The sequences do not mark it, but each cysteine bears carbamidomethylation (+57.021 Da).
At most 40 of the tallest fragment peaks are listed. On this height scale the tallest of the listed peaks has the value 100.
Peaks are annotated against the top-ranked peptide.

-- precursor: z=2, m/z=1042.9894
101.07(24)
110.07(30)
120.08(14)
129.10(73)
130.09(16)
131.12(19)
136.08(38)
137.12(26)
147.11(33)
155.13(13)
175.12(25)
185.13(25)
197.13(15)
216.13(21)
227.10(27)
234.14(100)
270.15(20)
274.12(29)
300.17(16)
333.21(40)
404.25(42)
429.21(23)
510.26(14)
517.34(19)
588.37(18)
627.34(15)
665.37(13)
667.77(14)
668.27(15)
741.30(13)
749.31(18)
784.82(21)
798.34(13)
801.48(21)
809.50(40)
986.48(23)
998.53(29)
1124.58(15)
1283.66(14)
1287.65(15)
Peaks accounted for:
101.07 → immonium Q
110.07 → immonium H
129.10 → y1-H2O
130.09 → y1-NH3
136.08 → immonium Y
147.11 → y1
185.13 → internal AL
216.13 → y2-H2O
234.14 → y2
274.12 → b2
333.21 → y3
404.25 → y4
517.34 → y5
588.37 → y6
667.77 → b10++
668.27 → b10++ M+1
749.31 → b11++
784.82 → b12++
798.34 → b6
1124.58 → y10
1287.65 → y11
Peptide: LCSWNHYNMQYALAVSK (prob. 99%)
Mods: only the fixed ones | Theoretical neutral mass: 2083.9608 Da | Explained intensity: 62% | Backbone bonds with an ion: 10 of 16 | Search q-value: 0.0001 | From protein: Periodic tryptophan protein 2 homolog (PWP2, Q15269) | Species: Homo sapiens | Measured neutral mass: 2083.964 Da | Residues the ladder does not order: L1-C2, S3-H6, N8-Q10

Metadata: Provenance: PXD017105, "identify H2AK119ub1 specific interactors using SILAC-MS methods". The sample was taken from Homo sapiens. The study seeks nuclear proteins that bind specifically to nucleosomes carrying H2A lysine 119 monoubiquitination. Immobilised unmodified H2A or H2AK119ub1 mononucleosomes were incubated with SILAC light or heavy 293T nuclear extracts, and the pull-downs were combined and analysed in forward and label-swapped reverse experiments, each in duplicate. Conditions of this sample: strain: HEK293T; material: nuclear extract pull-down; extract: mononucleosome pull-down, in-gel digest; bait: H2AK119ub1 mononucleosome and unmodified H2A mononucleosome mixed. The protease here was trypsin. Which instrument and fragmentation? Q Exactive and HCD.